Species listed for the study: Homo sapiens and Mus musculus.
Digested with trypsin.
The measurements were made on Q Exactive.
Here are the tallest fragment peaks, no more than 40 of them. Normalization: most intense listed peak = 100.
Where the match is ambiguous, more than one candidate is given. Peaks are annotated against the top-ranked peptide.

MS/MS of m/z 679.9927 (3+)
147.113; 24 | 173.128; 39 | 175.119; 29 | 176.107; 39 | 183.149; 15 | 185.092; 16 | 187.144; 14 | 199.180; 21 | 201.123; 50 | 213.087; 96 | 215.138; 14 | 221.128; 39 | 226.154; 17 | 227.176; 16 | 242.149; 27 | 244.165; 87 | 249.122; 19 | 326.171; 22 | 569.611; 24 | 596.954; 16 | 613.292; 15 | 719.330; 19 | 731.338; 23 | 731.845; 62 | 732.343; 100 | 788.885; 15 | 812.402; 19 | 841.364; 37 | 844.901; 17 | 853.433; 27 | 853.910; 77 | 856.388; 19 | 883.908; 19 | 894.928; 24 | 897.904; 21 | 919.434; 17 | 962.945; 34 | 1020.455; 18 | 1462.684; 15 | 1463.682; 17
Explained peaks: 147.113 y1, 244.165 y2, 853.910 y16++, 569.611 y16+++, 919.434 y17++, 962.945 y18++, 201.123 b2, 841.364 b16++, 897.904 b17++, 226.154 y2-H2O, 844.901 y16-H2O++, 173.128 a2
Proposed sequence: ISMPGFKGEGPDVDVNLPK + a calcium ion in place of two protons (+37.947 Da) (site open) (40%); another sequence or form (60%)
Neutral mass: 2036.956 Da